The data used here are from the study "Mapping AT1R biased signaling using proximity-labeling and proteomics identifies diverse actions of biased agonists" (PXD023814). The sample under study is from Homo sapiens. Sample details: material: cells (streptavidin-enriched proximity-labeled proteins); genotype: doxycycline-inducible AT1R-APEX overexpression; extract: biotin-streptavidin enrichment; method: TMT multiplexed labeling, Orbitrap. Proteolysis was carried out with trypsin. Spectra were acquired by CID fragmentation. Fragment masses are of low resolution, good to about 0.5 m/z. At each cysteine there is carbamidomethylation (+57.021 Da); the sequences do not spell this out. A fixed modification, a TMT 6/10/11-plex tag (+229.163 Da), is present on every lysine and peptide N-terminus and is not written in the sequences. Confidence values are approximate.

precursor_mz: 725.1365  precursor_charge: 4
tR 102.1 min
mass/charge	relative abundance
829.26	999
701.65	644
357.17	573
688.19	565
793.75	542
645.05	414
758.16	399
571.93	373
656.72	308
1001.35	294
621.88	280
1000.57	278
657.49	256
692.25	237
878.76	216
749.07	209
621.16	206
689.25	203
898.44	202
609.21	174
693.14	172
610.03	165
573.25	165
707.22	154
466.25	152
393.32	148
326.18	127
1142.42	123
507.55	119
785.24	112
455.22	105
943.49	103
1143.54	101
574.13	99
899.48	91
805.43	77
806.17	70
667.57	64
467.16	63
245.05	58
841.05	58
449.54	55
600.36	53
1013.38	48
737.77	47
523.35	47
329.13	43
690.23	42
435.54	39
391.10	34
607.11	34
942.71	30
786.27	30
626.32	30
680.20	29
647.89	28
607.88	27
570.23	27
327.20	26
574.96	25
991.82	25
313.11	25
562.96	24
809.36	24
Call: ETLDPIDEVAALIAATIHDVDHPGR
Match probability: 99%
Competing matches: none in contention
Chemical formula: C124[13C]4H206N33[15N]O42
Theoretical neutral mass: 2896.5133 Da
Matched intensity: 62%
Protein: High affinity cAMP-specific and IBMX-insensitive 3',5'-cyclic phosphodiesterase 8A (PDE8A, O60658)
Species: Homo sapiens
Observed mass: 2896.517 Da
Residues the ladder does not order: E1-L3, A15-D19, V20-D21, P23-R25
Peak assignments:
mz,ion
329.13,y3
393.32,b5²⁺
466.25,y4
467.16,y4 isotope
571.93,b8²⁺
573.25,b3
609.21,y11²⁺
645.05,y12²⁺
680.20,y6
688.19,b4
689.25,b4 isotope
701.65,y13²⁺
749.07,b12²⁺ or y14-H2O²⁺
758.16,y14²⁺
785.24,b5
786.27,b5 isotope
793.75,y15²⁺
805.43,b13²⁺
829.26,y16²⁺
878.76,y17²⁺
898.44,b6
899.48,b6 isotope
943.49,y18²⁺
1000.57,y19²⁺
1013.38,b7
1142.42,b8
1143.54,b8 isotope